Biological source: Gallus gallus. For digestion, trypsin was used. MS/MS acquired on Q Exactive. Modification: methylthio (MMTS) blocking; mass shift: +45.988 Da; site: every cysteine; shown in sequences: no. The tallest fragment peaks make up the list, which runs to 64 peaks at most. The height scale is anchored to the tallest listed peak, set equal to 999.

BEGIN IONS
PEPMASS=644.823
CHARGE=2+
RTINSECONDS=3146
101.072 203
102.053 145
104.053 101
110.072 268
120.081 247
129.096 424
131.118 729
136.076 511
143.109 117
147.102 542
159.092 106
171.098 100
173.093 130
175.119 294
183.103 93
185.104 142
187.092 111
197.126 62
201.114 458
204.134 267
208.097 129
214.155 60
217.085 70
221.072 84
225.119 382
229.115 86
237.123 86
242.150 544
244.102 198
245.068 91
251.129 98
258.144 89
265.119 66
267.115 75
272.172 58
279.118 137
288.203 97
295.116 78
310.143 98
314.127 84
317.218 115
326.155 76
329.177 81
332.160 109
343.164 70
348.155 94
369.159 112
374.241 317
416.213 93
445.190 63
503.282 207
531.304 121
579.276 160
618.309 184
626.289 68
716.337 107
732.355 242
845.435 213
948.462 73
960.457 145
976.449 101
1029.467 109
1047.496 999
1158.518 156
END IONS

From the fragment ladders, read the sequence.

The precursor at m/z 644.823, charge 2+, has a neutral mass of 1287.631 Da.

y fragments, read from the C-terminus, starting with one water and one proton (19.018):
y2 204.134: +185.116 = possibly G + K
y3 317.218: +113.084 = L/I
y4 374.241: +57.023 = G
y5 503.282: +129.041 = E
y6 618.309: +115.027 = D
y7 732.355: +114.046 = N
y8 845.435: +113.080 = L/I
y9 960.457: +115.022 = D
y10 1047.496: +87.039 = S
Last y -> MH+ (whole peptide): 241.14 = possibly L/I + Q

Putting the steps together: <241.14>SDLNDEGL<185.116>. This is not a full sequence. Any L could be I.

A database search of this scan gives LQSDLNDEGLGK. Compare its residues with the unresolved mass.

- LQ: calculated 241.143, observed 241.14
- GK: calculated 185.116, observed 185.116
Whole peptide: calculated 1287.631 Da, measured 1287.631.

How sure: 99%
Interpreted peaks: [(1047.496, "y10"), (242.150, "b2"), (374.241, "y4"), (204.134, "y2"), (732.355, "y7"), (845.435, "y8"), (503.282, "y5"), (101.072, "Q immonium"), (618.309, "y6"), (579.276, "y11-H2O²⁺"), (1158.518, "y11-NH3"), (960.457, "y9"), (317.218, "y3"), (343.164, "int DLN"), (214.155, "a2")]